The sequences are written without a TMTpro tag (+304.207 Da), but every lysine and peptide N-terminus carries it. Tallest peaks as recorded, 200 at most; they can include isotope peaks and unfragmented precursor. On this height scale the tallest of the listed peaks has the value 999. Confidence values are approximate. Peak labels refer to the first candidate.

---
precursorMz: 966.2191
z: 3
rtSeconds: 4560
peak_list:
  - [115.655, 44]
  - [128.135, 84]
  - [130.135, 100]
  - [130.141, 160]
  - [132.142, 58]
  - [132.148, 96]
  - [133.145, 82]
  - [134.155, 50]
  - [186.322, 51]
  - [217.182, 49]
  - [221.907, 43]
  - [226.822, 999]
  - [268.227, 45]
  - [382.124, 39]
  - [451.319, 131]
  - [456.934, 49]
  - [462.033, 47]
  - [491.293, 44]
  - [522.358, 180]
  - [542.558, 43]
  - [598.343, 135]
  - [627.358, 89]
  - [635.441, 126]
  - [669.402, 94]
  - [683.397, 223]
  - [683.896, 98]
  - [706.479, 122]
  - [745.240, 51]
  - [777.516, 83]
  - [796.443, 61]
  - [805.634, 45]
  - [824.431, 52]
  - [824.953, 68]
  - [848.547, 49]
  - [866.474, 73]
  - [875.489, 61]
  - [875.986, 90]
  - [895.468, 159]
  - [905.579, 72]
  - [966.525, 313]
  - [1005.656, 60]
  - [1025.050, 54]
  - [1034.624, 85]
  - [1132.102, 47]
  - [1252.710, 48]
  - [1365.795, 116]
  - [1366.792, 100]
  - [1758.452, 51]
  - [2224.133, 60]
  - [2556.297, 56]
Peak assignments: 128.135: tag reporter; 130.135: tag reporter; 130.141: tag reporter; 132.142: tag reporter; 132.148: tag reporter; 133.145: tag reporter; 134.155: tag reporter; 451.319: y_1; 491.293: b_3 2+; 522.358: y_2; 598.343: b_5 2+; 635.441: y_3; 683.397: b_7 2+; 683.896: b_7 2+ isotope; 706.479: y_4; 777.516: y_5; 796.443: b_9 2+; 824.953: b_10 2+; 848.547: y_6; 866.474: b_11-H2O 2+; 875.489: b_11 2+; 875.986: b_11 2+ isotope; 905.579: y_7; 1025.050: b_14 2+; 1034.624: y_8; 1252.710: b_6; 1365.795: b_7; 1366.792: b_7 isotope
Leading candidate: KEDVDGLPEGTLEGAAALAK
Match confidence: 99%
Not ruled out: none close
Molecular formula: C109[13C]21H217N25[15N]6O41 | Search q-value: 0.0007 | Organism: Bdellovibrio bacteriovorus | Observed mass: 2895.635 Da

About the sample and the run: Biological source: Bdellovibrio bacteriovorus HD100. The sample: strain: HD100 and K-12 MG1655; material: cell pellet; genotype: wild type; medium: Ca/HEPES buffer. Cleavage enzyme: trypsin. Spectrometer: Orbitrap Fusion Lumos.